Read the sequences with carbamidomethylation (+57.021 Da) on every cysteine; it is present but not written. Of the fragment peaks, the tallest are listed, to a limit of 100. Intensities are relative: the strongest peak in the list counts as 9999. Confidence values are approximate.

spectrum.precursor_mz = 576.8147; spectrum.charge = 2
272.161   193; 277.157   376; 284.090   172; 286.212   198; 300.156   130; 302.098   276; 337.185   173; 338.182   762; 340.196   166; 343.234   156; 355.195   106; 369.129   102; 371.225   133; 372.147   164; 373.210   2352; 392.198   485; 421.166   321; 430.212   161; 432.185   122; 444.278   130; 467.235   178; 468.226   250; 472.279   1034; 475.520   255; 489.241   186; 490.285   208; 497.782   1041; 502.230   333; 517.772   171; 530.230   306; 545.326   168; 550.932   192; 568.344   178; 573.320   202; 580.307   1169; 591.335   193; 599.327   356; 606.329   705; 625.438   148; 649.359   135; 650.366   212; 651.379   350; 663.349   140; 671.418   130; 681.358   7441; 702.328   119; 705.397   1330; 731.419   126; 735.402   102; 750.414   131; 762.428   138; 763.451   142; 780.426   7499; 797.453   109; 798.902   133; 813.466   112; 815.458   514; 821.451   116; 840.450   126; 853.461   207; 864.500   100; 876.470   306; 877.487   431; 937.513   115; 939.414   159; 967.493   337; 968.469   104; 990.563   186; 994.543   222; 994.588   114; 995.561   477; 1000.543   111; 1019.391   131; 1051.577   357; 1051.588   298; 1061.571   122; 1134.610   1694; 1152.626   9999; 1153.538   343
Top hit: TGK[hydroxyisobutyryl]VTLEYR (confidence 0.90)
Elemental formula: C51H85N13O17
Monoisotopic mass: 1151.6186 Da
Mass error: -3.3 ppm
Bonds covered: 6 of 8
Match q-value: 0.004
From protein: Succinate dehydrogenase [ubiquinone] flavoprotein subunit, mitochondrial (Sdha, Q8K2B3)
Protein positions: 634-642
Species: Mus musculus
Matched peaks: int(GK[hydroxyisobutyryl]) = 272.161; y2 = 338.182; b3-18 = 355.195; b3 = 373.210; a4 = 444.278; b4 = 472.279; y7^2 = 497.782; y8-17^2 = 517.772; a5 = 545.326; b5 = 573.320; y4 = 580.307; y5-18 = 663.349; y5 = 681.358; y6 = 780.426; b7-18 = 797.453; b7 = 815.458; y7 = 994.543; y8 = 1051.577; p = 1152.626

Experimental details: Origin (species): Mus musculus. Sample conditions: material: kidney. Proteins were subjected to digestion with trypsin. Instrument | timsTOF Pro. These are deconvoluted peaks, so an ion of higher charge, the precursor included, can appear at its 1+ m/z.